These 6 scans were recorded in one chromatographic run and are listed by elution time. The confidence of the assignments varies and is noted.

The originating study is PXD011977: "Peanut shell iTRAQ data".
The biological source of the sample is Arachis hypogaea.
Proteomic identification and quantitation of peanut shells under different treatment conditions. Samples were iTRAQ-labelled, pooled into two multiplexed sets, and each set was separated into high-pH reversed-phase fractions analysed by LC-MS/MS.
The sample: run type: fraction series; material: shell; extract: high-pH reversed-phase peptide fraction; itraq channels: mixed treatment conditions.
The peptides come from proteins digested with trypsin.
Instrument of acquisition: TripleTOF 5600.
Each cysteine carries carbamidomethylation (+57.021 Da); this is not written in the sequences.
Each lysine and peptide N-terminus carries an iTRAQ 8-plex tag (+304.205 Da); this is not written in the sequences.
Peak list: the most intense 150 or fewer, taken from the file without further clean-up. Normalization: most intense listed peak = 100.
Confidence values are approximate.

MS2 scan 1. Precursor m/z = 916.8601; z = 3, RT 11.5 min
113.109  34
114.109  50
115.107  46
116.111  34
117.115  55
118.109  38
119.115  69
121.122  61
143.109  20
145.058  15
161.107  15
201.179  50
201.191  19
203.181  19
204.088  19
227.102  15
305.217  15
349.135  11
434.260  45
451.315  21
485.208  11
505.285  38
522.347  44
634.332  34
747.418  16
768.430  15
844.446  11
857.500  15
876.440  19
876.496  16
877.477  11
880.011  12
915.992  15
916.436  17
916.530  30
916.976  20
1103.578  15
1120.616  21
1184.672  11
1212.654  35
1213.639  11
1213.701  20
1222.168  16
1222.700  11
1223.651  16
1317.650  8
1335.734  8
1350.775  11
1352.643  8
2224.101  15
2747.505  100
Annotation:
p	2747.505
reporter ion	119.115
reporter ion	121.122
reporter ion	117.115
reporter ion	114.109
reporter ion	115.107
b(1)	434.260
y(2)	522.347
reporter ion	118.109
b(2)	505.285
y(8)	1212.654
reporter ion	116.111
reporter ion	113.109
b(3)	634.332
y(1)	451.315
b(5)	876.440
b(4)	747.418
b(8)^2+	768.430
y(5)	857.500
b(7)	1103.578
y(10)^2+	880.011
Potential peptides: {"EAEIEINKPEEPTHAK picked at isotope +1": "almost certain, 99%"}
Chemical formula: C100[13C]21H199N30[15N]3O38; Calculated monoisotopic mass: 2746.5269 Da; Protein: Uncharacterized protein (Ahy_A09g045038, A0A445BLD8)

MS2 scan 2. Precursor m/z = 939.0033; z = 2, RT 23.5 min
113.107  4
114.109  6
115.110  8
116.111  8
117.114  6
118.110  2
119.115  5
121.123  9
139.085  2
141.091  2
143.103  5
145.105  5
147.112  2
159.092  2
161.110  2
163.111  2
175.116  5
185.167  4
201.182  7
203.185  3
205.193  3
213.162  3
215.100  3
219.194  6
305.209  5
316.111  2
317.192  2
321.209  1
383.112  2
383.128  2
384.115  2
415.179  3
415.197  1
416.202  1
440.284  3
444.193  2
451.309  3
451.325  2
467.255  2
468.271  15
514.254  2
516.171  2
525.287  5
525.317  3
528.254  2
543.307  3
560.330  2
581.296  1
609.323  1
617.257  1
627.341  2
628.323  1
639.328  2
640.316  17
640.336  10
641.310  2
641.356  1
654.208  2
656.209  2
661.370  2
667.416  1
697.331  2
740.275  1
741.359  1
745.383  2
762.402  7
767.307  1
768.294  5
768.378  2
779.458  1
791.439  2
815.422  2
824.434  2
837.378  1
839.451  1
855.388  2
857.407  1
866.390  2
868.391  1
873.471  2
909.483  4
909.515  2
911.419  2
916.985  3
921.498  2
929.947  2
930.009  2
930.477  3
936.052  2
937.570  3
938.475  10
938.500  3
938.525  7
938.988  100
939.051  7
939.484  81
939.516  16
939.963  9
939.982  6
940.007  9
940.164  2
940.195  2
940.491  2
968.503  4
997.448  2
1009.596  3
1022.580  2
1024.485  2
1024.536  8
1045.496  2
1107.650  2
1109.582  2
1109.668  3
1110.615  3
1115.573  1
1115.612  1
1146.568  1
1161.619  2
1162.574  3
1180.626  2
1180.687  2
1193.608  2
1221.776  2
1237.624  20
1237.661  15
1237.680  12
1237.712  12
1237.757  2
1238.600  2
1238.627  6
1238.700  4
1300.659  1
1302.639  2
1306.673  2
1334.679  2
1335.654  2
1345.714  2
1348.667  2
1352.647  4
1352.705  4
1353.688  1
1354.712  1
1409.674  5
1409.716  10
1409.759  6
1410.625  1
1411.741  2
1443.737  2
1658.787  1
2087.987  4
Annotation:
p^2+	938.988
p^2+ 13C	939.484
b(3)	640.316
y(13)	1237.661
b(1)	468.271
y(15)	1409.716
reporter ion	121.123
reporter ion	115.110
reporter ion	116.111
y(8)	762.402
p^2+ 13C2	939.982
reporter ion	117.114
reporter ion	114.109
b(2)	525.287
reporter ion	119.115
y(1)	175.116
tag ion	305.209
y(14)	1352.705
reporter ion	113.107
y(9)	909.483
b(7)	968.503
a(1)	440.284
p-NH3^2+	930.477
y(7)	661.370
y(14)-H2O	1334.679
y(10)	1022.580
y(12)	1180.626
b(5)	768.378
reporter ion	118.110
y(8)-NH3	745.383
y(11)	1109.582
b(4)	697.331
y(3)	317.192
y(14)-NH3	1335.654
b(8)	1115.573
Potential peptides: {"YGN[Deamidated]GASIFTTSGVAAR": "highly likely, 90%"}
Chemical formula: C75[13C]7H129N22[15N]O27; Calculated monoisotopic mass: 1875.9633 Da

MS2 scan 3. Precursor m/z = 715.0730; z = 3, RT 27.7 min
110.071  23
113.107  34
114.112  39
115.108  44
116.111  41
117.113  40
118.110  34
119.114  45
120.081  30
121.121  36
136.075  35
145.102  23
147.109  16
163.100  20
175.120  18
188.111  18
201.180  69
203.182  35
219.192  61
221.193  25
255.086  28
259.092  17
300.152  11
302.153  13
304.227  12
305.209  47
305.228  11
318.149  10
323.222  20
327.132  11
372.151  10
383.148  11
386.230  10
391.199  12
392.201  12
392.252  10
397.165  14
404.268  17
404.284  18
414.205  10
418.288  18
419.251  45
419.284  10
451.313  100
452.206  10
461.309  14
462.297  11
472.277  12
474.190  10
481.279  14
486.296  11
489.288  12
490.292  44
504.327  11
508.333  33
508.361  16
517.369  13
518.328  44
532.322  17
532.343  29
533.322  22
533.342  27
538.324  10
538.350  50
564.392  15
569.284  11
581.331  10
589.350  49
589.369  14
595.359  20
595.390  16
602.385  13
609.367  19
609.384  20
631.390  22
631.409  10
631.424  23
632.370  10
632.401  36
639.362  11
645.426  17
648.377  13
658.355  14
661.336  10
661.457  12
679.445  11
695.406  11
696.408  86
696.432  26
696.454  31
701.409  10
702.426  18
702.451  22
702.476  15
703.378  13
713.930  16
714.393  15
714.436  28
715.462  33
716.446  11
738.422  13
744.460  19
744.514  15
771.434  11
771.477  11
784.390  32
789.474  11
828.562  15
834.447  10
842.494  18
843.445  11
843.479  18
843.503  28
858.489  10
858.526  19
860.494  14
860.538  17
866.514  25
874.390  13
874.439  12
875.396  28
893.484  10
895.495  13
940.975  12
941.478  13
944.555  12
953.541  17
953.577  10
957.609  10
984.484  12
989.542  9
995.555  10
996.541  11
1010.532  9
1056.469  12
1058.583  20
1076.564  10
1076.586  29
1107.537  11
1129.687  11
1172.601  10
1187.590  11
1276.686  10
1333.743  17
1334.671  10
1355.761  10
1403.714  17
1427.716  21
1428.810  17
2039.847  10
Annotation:
y(1)	451.313
y(4)	696.408
tag ion	305.209
b(1)	419.251
reporter ion	119.114
reporter ion	115.108
b(2)	490.292
reporter ion	116.111
reporter ion	117.113
reporter ion	114.112
reporter ion	121.121
reporter ion	118.110
reporter ion	113.107
y(2)	508.333
b(8)	1076.586
b(6)-H2O 13C	843.503
y(6)	866.514
b(4)	702.451
y(3)	595.359
b(8)-H2O	1058.583
b(6)-H2O	842.494
b(6)-NH3	843.479
b(12)-H2O	1428.810
y(7)	953.541
b(11)	1333.743
b(6)	860.494
b(3)	589.369
b(2)-H2O	472.277
b(5)-H2O	771.477
b(5)	789.474
a(2)	462.297
b(10)	1276.686
Potential peptides: {"NAVLSATDLSGITSGK picked at isotope +1": "almost certain, 99%"}
Chemical formula: C78[13C]14H160N24[15N]2O31; Calculated monoisotopic mass: 2141.2153 Da; Protein: ABC1 atypical kinase-like domain-containing protein (Ahy_B10g106113, A0A444X9V4)

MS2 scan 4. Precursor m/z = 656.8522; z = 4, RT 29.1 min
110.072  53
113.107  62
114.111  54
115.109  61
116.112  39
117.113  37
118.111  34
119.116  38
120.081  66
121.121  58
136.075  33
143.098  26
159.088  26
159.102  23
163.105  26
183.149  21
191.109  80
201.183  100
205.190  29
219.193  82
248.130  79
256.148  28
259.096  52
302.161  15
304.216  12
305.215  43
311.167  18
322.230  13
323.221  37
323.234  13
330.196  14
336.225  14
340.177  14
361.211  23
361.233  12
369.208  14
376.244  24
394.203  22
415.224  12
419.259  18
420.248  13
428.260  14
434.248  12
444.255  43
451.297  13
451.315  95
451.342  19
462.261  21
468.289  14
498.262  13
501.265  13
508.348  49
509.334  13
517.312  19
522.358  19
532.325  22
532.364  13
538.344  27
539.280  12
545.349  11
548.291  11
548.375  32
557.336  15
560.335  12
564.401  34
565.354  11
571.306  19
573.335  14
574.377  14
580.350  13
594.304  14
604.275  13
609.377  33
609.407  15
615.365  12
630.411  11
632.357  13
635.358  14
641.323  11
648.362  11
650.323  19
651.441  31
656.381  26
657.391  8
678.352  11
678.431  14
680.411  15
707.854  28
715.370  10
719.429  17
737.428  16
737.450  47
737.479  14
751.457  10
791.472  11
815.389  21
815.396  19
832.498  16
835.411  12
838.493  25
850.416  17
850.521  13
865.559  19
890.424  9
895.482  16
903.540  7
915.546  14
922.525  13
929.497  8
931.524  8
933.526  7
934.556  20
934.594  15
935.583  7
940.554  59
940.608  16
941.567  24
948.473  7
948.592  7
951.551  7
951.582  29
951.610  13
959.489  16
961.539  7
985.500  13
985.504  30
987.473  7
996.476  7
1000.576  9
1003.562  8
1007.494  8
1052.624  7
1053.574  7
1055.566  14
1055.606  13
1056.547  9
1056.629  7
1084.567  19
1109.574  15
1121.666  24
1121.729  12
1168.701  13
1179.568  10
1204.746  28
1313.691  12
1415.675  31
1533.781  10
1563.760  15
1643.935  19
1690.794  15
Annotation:
y(1)	451.315
reporter ion	113.107
reporter ion	115.109
reporter ion	121.121
reporter ion	114.111
imm H	110.072
reporter ion	116.112
reporter ion	119.116
reporter ion	117.113
reporter ion	118.111
y(2)	564.401
y(3)	651.441
b(13)^2+	707.854
y(5)	934.556
b(12)^2+	650.323
b(10)^2+	571.306
b(9)	1084.567
b(6)	815.396
y(4)^2+	419.259
b(8)	985.500
b(12)-H2O^2+	641.323
Potential peptides: {"DGSGGHLGVGASDFQPWSLK picked at isotope +1": "highly likely, 90%", "DGSGGHLGVGASDFQ[Deamidated]PWSLK": "less likely, 10%"}
The 1 Da shift has two readings: isotope or deamidation.
Chemical formula: C103[13C]14H179N31[15N]2O35; Calculated monoisotopic mass: 2622.3652 Da

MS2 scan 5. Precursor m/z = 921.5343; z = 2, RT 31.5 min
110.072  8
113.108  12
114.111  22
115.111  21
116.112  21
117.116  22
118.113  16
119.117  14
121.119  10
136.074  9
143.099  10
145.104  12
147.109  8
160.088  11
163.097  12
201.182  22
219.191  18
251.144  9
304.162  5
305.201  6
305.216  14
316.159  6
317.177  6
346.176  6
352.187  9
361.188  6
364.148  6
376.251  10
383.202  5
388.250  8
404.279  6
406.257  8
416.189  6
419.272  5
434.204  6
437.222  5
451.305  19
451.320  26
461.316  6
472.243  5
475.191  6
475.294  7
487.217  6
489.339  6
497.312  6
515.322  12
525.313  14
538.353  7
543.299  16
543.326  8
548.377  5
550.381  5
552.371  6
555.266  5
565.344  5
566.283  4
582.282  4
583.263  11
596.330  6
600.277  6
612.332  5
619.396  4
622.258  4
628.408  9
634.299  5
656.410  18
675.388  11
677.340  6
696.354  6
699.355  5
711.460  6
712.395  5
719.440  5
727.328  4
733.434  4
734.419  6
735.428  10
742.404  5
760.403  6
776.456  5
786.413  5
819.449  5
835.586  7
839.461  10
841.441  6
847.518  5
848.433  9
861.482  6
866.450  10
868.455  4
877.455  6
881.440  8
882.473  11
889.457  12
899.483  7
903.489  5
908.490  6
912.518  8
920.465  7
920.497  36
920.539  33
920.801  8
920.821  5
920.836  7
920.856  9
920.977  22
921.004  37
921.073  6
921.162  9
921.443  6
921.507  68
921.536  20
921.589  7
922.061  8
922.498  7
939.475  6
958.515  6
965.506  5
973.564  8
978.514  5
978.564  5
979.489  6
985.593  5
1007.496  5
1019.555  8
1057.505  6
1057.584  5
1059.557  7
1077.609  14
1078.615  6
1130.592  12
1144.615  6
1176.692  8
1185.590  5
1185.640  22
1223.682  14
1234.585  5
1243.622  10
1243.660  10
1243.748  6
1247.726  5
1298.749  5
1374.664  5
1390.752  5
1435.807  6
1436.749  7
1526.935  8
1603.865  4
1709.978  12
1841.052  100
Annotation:
p	1841.052
y(1)	451.320
reporter ion	117.116
reporter ion	114.111
y(7)	1185.640
reporter ion	115.111
reporter ion	116.112
b(3)	656.410
reporter ion	118.113
reporter ion	119.117
tag ion	305.216
b(2)-H2O	525.313
b(7)	1130.592
a(2)	515.322
reporter ion	113.108
reporter ion	121.119
a(3)	628.408
p-NH3^2+	912.518
imm H	110.072
b(1)	406.257
b(2)	543.326
y(5)	973.564
y(3)	711.460
y(9)	1435.807
b(9)	1390.752
y(8)	1298.749
Potential peptides: {"THLPDFDFLK picked at isotope +1": "almost certain, 98%"}
Chemical formula: C73[13C]14H133N19[15N]2O22; Calculated monoisotopic mass: 1840.0344 Da

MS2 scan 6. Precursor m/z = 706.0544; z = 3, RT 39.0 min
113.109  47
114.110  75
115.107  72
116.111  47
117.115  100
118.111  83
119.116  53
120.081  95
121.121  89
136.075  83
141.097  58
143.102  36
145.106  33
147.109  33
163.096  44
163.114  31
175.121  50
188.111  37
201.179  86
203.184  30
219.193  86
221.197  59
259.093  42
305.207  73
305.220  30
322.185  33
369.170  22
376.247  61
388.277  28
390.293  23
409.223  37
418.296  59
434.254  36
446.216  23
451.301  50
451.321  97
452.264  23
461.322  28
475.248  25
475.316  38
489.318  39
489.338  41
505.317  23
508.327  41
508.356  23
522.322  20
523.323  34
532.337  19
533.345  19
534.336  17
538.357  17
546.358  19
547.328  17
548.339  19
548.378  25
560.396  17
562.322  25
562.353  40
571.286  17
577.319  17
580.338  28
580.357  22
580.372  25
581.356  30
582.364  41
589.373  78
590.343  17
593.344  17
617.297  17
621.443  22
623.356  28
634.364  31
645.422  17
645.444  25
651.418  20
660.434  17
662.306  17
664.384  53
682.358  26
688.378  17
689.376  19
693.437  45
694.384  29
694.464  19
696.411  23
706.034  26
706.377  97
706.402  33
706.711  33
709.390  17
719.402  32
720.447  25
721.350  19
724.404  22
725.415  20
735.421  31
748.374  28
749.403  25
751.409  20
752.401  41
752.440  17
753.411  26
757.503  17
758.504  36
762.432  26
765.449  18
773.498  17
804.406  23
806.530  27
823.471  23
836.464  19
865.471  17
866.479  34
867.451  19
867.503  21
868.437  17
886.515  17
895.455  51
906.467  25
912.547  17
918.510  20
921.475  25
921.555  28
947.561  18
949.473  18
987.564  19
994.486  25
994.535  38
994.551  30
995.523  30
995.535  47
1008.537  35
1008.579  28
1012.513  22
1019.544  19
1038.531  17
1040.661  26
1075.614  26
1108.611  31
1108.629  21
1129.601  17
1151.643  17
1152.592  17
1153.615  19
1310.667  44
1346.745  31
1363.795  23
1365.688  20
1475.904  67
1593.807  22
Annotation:
reporter ion	117.115
y(1)	451.321
reporter ion	121.121
imm Y	136.075
reporter ion	118.111
reporter ion	114.110
reporter ion	115.107
b(1)	418.296
reporter ion	119.116
reporter ion	113.109
reporter ion	116.111
y(3)	693.437
b(9)	1310.667
a(3)	562.353
b(2)	475.316
y(9)-NH3	1346.745
b(7)	1108.611
b(6)	995.523
y(5)	921.555
y(6)	1008.579
y(4)	806.530
y(9)	1363.795
y(2)	580.357
b(5)	867.451
b(3)	590.343
Potential peptides: {"LGN[Deamidated]YNQLSDLLEK": "about even, 50%", "LGNYN[Deamidated]QLSDLLEK": "about even, 40%"}
Localization is not certain.
Protein: Protein argonaute (Ahy_B04g070511, A0A444ZHF6)